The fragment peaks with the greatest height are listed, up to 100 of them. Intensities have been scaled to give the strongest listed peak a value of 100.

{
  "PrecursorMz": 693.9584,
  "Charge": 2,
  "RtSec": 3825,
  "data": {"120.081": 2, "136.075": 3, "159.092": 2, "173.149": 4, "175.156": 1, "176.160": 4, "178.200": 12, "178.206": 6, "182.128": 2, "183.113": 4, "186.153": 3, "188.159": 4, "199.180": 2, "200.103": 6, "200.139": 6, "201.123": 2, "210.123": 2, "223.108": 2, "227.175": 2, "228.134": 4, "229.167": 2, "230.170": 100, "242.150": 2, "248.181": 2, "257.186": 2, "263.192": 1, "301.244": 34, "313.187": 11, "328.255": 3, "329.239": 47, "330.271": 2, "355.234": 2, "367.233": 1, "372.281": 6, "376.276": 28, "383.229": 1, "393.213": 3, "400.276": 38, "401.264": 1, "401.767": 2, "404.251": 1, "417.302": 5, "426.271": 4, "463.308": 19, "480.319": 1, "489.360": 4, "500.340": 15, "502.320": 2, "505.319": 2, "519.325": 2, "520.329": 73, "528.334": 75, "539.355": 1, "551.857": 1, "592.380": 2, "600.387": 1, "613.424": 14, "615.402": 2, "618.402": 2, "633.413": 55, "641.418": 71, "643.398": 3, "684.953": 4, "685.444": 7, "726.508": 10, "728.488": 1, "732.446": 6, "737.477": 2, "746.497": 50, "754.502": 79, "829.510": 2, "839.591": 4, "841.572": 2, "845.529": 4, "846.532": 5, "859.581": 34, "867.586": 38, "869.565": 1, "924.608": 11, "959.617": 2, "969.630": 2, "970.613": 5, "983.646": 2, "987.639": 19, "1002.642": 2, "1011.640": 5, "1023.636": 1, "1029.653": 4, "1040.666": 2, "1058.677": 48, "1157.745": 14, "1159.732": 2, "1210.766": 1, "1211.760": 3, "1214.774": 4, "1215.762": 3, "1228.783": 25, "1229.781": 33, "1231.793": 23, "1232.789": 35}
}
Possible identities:
1) (+229.16)-VAQLLIGSK(+229.16)	99%
Elemental formula: C58[13C]8H117N13[15N]2O16
Precursor mass error: +0.8 ppm
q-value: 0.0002
Measured neutral mass: 1385.902 Da
Fragment matches: LL-28 internal at 199.180; AQ internal at 200.103; LL internal at 227.175; intact tag at 230.170; QL internal at 242.150; a1 at 301.244; AQL internal at 313.187; b1 at 329.239; QLL internal at 355.234; a2 at 372.281; y1 at 376.276; b2 at 400.276; AQLL internal at 426.271; y2 at 463.308; a3 at 500.340; y3-18 at 502.320; y3 at 520.329; b3 at 528.334; a4 at 613.424; y4-18 at 615.402; y4 at 633.413; b4 at 641.418; precursor-18(2+) at 684.953; precursor-17(2+) at 685.444; a5 at 726.508; y5-18 at 728.488; b5-17 at 737.477; y5 at 746.497; b5 at 754.502; a6 at 839.591; y6-18 at 841.572; y6 at 859.581; b6 at 867.586; b7 at 924.608; y7-18 at 969.630; y7-17 at 970.613; a8 at 983.646; y7 at 987.639; b8 at 1011.640; y8-18 at 1040.666; y8 at 1058.677

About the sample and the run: The sample was taken from Mus musculus. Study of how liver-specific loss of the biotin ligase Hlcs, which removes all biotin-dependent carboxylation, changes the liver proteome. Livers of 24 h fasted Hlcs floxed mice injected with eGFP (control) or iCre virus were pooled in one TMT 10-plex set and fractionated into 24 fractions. Recorded for this sample: run type: fraction series; material: liver; genotype: Hlcs floxed; time: 24 h fasted; tmt mix: eGFP-injected control and iCre-injected Hlcs liver knockout; fraction: 24. The proteins had been digested by trypsin. Instrument: Orbitrap Fusion Lumos; fragmentation: HCD.